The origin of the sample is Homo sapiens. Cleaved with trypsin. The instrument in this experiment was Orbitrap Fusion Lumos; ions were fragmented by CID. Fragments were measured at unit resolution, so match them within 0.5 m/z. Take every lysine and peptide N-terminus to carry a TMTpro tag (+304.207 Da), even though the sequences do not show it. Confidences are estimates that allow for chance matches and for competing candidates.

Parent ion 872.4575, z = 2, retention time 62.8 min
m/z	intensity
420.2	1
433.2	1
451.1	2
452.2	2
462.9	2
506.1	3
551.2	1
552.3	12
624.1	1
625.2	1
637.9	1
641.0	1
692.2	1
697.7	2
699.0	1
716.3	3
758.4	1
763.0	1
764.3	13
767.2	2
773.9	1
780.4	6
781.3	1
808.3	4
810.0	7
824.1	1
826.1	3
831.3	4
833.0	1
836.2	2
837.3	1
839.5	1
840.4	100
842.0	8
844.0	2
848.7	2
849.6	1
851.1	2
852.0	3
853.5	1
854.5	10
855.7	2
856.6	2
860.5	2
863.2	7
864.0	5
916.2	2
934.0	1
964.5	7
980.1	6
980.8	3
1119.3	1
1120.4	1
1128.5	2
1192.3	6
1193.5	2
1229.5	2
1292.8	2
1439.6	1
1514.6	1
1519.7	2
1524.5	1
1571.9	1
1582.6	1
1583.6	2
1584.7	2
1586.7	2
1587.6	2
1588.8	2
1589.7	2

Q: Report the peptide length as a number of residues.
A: Number of residues: 10.

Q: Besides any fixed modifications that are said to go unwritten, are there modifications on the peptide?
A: Yes, as follows: oxidation on M1.

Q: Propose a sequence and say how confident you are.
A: M(+15.99)VNDAEPDTK (prob. 0.99)

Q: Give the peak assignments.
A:
452.2: b1
552.3: y2
764.3: y4
780.4: b4
781.3: b4 isotope
964.5: y6
1192.3: b8

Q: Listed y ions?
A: y2, y4 and y6.

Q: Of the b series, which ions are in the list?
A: b1, b4 and b8.

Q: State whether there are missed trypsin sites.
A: None.